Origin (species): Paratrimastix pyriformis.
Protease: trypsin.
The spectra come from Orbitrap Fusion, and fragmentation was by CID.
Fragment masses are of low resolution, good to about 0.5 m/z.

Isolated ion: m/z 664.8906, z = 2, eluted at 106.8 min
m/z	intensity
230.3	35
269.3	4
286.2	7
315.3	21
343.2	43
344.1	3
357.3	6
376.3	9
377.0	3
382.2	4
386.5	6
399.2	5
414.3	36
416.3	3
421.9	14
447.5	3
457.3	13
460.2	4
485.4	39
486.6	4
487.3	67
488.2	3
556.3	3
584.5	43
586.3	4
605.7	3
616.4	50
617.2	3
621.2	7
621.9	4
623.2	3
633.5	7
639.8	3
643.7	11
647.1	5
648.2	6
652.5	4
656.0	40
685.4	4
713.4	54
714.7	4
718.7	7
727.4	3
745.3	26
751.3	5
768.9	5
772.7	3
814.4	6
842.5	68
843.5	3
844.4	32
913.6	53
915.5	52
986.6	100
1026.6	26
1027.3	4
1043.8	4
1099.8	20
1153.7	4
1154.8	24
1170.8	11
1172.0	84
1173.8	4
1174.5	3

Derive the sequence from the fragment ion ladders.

Precursor at m/z 664.8906 and 2+, hence neutral mass 1327.767 Da.

y series, read from the C-terminus, starting from water plus a proton (19.018):
y(n) 416.3: +397.3 = residues not identified by this step
y(n) 487.3: +71.0 = A
y(n) 616.4: +129.1 = E
y(n) 745.3: +128.9 = E
y(n) 844.4: +99.1 = V
y(n) 915.5: +71.1 = A
y(n) 986.6: +71.1 = A
The whole peptide (MH+) lies 342.2 above the last y ion, matching L/I with the terminal +229.16

From a start of one proton (1.007), the b ions read from the N-terminal end:
b1 343.2: +342.2 = L/I with the terminal +229.16
b2 414.3: +71.1 = A
b3 485.4: +71.1 = A
b4 584.5: +99.1 = V
b5 713.4: +128.9 = E
b6 842.5: +129.1 = E
b7 913.6: +71.1 = A
b8 1026.6: +113.0 = L/I
b9 1154.8: +128.2 = Q
Gap between the last b ion and the whole peptide (MH+, less water): 156.0 = R

[TMT6plex]-LAAVEEALQR matches; calculated mass 1327.766 Da. Note that the steps do not separate L from I.

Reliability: almost certain, 99%
Assigned peaks: 286.2 (y2-NH3), 315.3 (a1), 343.2 (b1), 386.5 (a2), 399.2 (y3-NH3), 414.3 (b2), 416.3 (y3), 457.3 (a3), 485.4 (b3), 487.3 (y4), 488.2 (y4 iso1), 556.3 (a4), 584.5 (b4), 616.4 (y5), 617.2 (y5 iso1), 656.0 (prec-H2O^2), 713.4 (b5), 727.4 (y6-H2O), 745.3 (y6), 842.5 (b6), 843.5 (b6 iso1), 844.4 (y7), 913.6 (b7), 915.5 (y8), 986.6 (y9), 1026.6 (b8), 1154.8 (b9)